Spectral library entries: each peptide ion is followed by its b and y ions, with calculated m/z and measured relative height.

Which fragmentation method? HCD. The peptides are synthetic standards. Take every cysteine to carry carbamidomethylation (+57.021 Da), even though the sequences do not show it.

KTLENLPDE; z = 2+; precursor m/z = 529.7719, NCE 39
360.140 : 100 <y3>; 148.060 : 40 <y1>; 263.087 : 36 <y2>; 699.404 : 25 <b6>; 586.320 : 18 <b5>;
472.277 : 11 <b4>; 343.234 : 7 <b3>; 230.150 : 6 <b2>; 911.483 : 5 <b8>

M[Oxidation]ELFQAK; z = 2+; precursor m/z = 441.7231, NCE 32
493.277 : 100 <y4>; 218.150 : 89 <y2>; 147.113 : 65 <y1>; 606.361 : 57 <y5>; 277.085 : 42 <b2>;
390.169 : 41 <b3>; 346.208 : 39 <y3>; 735.404 : 17 <y6>; 537.238 : 7 <b4>; 303.684 : 2 <y5++>;
247.142 : 2 <y4++>

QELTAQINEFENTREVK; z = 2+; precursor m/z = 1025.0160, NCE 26
1265.612 : 100 <y10>; 896.465 : 66 <y15++>; 1378.696 : 62 <y11>; 258.108 : 54 <b2>; 371.193 : 51 <b3>;
1022.527 : 50 <y8>; 1506.755 : 42 <y12>; 839.923 : 41 <y14++>; 1577.792 : 36 <y13>; 746.416 : 31 <y6>;
951.963 : 28 <b16++>; 671.336 : 28 <b6>; 875.458 : 23 <y7>; 1678.839 : 23 <y14>; 1151.569 : 21 <y9>;
472.240 : 21 <b4>; 246.181 : 21 <y2>; 543.277 : 19 <b5>; 789.400 : 18 <y13++>; 784.420 : 17 <b7>;
960.987 : 16 <y16++>; 632.373 : 14 <y5>; 531.325 : 13 <y4>; 902.429 : 12 <b15++>; 147.113 : 12 <y1>;
1027.505 : 9 <b9>; 753.881 : 8 <y12++>; 1791.924 : 8 <y15>; 375.224 : 7 <y3>; 898.463 : 5 <b8>;
1674.808 : 4 <b14>; 1803.851 : 4 <b15>; 1902.919 : 3 <b16>

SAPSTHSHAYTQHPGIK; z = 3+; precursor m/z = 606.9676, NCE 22
830.913 : 100 <y15++>; 159.076 : 26 <b2>; 782.387 : 10 <y14++>; 414.271 : 7 <y4>; 507.772 : 5 <y9++>;
520.233 : 4 <b10++>; 688.347 : 4 <y12++>; 780.436 : 4 <y7>; 438.702 : 4 <b9++>; 738.871 : 3 <y13++>;
943.500 : 3 <y8>; 619.817 : 3 <y11++>; 703.316 : 3 <b13++>; 679.389 : 2 <y6>; 634.786 : 2 <b12++>;
147.113 : 2 <y1>; 551.330 : 2 <y5>; 403.183 : 2 <b8++>; 836.895 : 1 <b16++>; 570.757 : 1 <b11++>;
472.253 : 1 <y8++>

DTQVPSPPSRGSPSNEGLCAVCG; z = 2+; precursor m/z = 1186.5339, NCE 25
964.933 : 100 <y19++>; 1069.003 : 52 <b21++>; 444.209 : 40 <b4>; 872.891 : 35 <y17++>; 345.140 : 32 <b3>;
1019.468 : 31 <b20++>; 1209.586 : 16 <b12>; 1014.467 : 15 <y20++>; 236.070 : 14 <y2>; 847.392 : 13 <b17++>;
1149.018 : 13 <b22++>; 566.206 : 12 <y5>; 1163.482 : 11 <y11>; 983.950 : 10 <b19++>; 335.138 : 10 <y3>;
903.935 : 5 <b18++>; 628.294 : 4 <b6>; 406.175 : 3 <y4>; 1078.497 : 3 <y21++>; 736.312 : 3 <y7>;
1122.554 : 3 <b11>; 865.354 : 3 <y8>; 1065.532 : 3 <b10>; 1307.536 : 2 <y13>; 979.397 : 2 <y9>;
541.262 : 2 <b5>; 1507.714 : 2 <b15>

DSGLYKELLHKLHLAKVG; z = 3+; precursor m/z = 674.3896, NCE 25
642.851 : 100 <b11++>; 859.983 : 98 <b15++>; 924.031 : 77 <b16++>; 824.998 : 68 <y14++>; 175.108 : 46 <y2>;
699.393 : 41 <b12++>; 743.467 : 39 <y13++>; 767.922 : 30 <b13++>; 824.464 : 29 <b14++>; 303.203 : 28 <y3>;
737.467 : 27 <y7>; 624.383 : 27 <y6>; 910.051 : 25 <y16++>; 373.172 : 21 <b4>; 501.814 : 20 <y9++>;
1019.541 : 20 <b9>; 679.419 : 18 <y12++>; 578.803 : 17 <b10++>; 433.285 : 16 <y8++>; 487.324 : 16 <y5>;
865.562 : 13 <y8>; 203.066 : 12 <b2>; 614.898 : 11 <y11++>; 260.088 : 10 <b3>

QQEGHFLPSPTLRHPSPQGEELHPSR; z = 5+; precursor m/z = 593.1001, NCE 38
359.204 : 100 <y3>; 575.286 : 49 <y10++>; 924.453 : 35 <y8>; 969.501 : 35 <y17++>; 496.263 : 32 <y4>;
175.119 : 28 <y1>; 609.347 : 20 <y5>; 1149.565 : 18 <y10>; 580.247 : 18 <b5>; 646.670 : 17 <y17+++>;
1013.017 : 17 <y18++>; 920.974 : 15 <y16++>; 738.389 : 14 <y6>; 1052.512 : 12 <y9>; 248.635 : 9 <y4++>;
727.316 : 8 <b6>; 290.627 : 8 <b5++>; 867.432 : 8 <y7>; 667.328 : 8 <y12++>; 813.908 : 7 <y14++>;
364.162 : 7 <b6++>; 870.450 : 7 <y15++>; 675.680 : 6 <y18+++>; 383.860 : 6 <y10+++>; 305.177 : 6 <y5++>;
462.730 : 6 <y8++>; 868.430 : 5 <b23+++>; 262.151 : 5 <y2>; 1333.650 : 5 <y12>; 708.031 : 5 <y19+++>;
614.319 : 4 <y16+++>; 526.760 : 4 <y9++>; 618.802 : 3 <y11++>; 1470.708 : 3 <y13>; 257.124 : 3 <b2>

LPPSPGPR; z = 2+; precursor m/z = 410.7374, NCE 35
610.331 : 100 <y6>; 354.195 : 54 <y7++>; 175.119 : 19 <y1>; 426.246 : 13 <y4>; 305.669 : 13 <y6++>;
211.144 : 10 <b2>; 513.278 : 9 <y5>; 272.172 : 6 <y2>; 707.383 : 5 <y7>; 213.627 : 3 <y4++>

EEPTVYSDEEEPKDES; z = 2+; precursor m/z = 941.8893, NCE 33
575.267 : 100 <y5>; 1327.517 : 27 <y11>; 1164.454 : 20 <y10>; 259.092 : 18 <b2>; 812.847 : 10 <y14++>;
478.214 : 8 <y4>; 704.310 : 8 <y6>; 1426.586 : 7 <y12>; 1050.426 : 7 <b9>; 962.395 : 7 <y8>;
1077.422 : 7 <y9>; 1624.686 : 5 <y14>; 833.352 : 5 <y7>; 1527.633 : 4 <y13>; 556.261 : 4 <b5>;
921.384 : 3 <b8>; 457.193 : 3 <b4>; 356.145 : 2 <b3>; 719.325 : 1 <b6>

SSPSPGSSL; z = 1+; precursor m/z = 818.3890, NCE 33
460.240 : 100 <y5>; 644.325 : 13 <y7>; 547.272 : 5 <y6>; 306.166 : 3 <y3>; 175.071 : 3 <b2>;
513.230 : 2 <b6>; 219.134 : 2 <y2>; 359.156 : 2 <b4>; 363.187 : 2 <y4>; 272.124 : 1 <b3>;
600.262 : 1 <b7>; 731.357 : 1 <y8>; 687.294 : 1 <b8>; 132.102 : 1 <y1>; 456.209 : 1 <b5>

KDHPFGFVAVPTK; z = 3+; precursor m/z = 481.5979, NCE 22
515.319 : 100 <y5>; 531.803 : 82 <y10++>; 464.737 : 65 <b8++>; 345.213 : 63 <y3>; 415.203 : 47 <b7++>;
614.387 : 41 <y6>; 381.188 : 41 <b3>; 818.477 : 40 <y8>; 500.256 : 26 <b9++>; 444.282 : 26 <y4>;
313.158 : 23 <b5++>; 829.399 : 23 <b7>; 549.790 : 20 <b10++>; 307.697 : 16 <y6++>; 341.669 : 11 <b6++>;
657.846 : 10 <y12++>; 761.456 : 9 <y7>; 147.113 : 9 <y1>; 682.331 : 8 <b6>; 381.231 : 7 <y7++>;
928.468 : 5 <b8>; 625.309 : 4 <b5>; 999.505 : 4 <b9>; 244.129 : 4 <b2>; 648.840 : 3 <b12++>;
478.241 : 3 <b4>; 600.332 : 3 <y11++>; 965.545 : 3 <y9>; 248.160 : 3 <y2>; 1062.598 : 2 <y10>;
258.163 : 2 <y5++>; 483.276 : 2 <y9++>; 1098.573 : 1 <b10>

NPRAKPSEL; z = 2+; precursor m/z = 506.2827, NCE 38
567.336 : 100 <b5>; 439.241 : 24 <b4>; 440.735 : 23 <b8++>; 445.229 : 22 <y4>; 332.698 : 17 <b6++>;
368.204 : 16 <b3>; 132.102 : 14 <y1>; 880.464 : 10 <b8>; 449.261 : 7 <y8++>; 376.214 : 7 <b7++>;
751.421 : 7 <b7>; 348.177 : 5 <y3>; 212.103 : 5 <b2>; 897.515 : 4 <y8>; 261.145 : 4 <y2>;
573.324 : 3 <y5>; 644.361 : 3 <y6>; 800.462 : 2 <y7>

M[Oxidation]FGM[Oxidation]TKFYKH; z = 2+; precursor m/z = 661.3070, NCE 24
156.077 : 100 <y1>; 1166.537 : 33 <b9>; 1038.442 : 10 <b8>; 1027.503 : 8 <y8>; 295.111 : 7 <b2>;
284.172 : 6 <y2>; 514.255 : 6 <y8++>; 583.772 : 5 <b9++>; 875.379 : 5 <b7>; 594.303 : 5 <y4>;
447.235 : 4 <y3>; 352.133 : 4 <b3>; 823.446 : 3 <y6>; 587.789 : 3 <y9++>; 728.311 : 3 <b6>;
722.398 : 2 <y5>; 499.168 : 2 <b4>; 600.216 : 2 <b5>; 970.482 : 2 <y7>; 1174.571 : 1 <y9>;
485.744 : 1 <y7++>

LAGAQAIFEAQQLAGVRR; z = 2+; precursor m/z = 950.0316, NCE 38
242.150 : 100 <b3>; 175.119 : 98 <y1>; 512.283 : 69 <b6>; 313.187 : 63 <b4>; 441.246 : 47 <b5>;
1274.696 : 45 <y11>; 185.128 : 41 <b2>; 893.490 : 38 <y17++>; 998.585 : 37 <y9>; 499.796 : 35 <y9++>;
857.971 : 30 <y16++>; 1100.573 : 25 <b11>; 729.912 : 23 <y13++>; 694.394 : 22 <y12++>; 793.942 : 22 <y14++>;
637.852 : 20 <y11++>; 1127.628 : 18 <y10>; 1387.781 : 18 <y12>; 625.367 : 18 <b7>; 558.347 : 16 <y5>;
1458.818 : 14 <y13>; 927.548 : 12 <y8>; 901.478 : 12 <b9>; 671.431 : 10 <y6>; 331.220 : 10 <y2>;
829.460 : 9 <y15++>; 487.310 : 9 <y4>; 799.490 : 9 <y7>; 564.318 : 9 <y10++>; 972.515 : 4 <b10>;
1724.944 : 4 <b17>; 1228.632 : 3 <b12>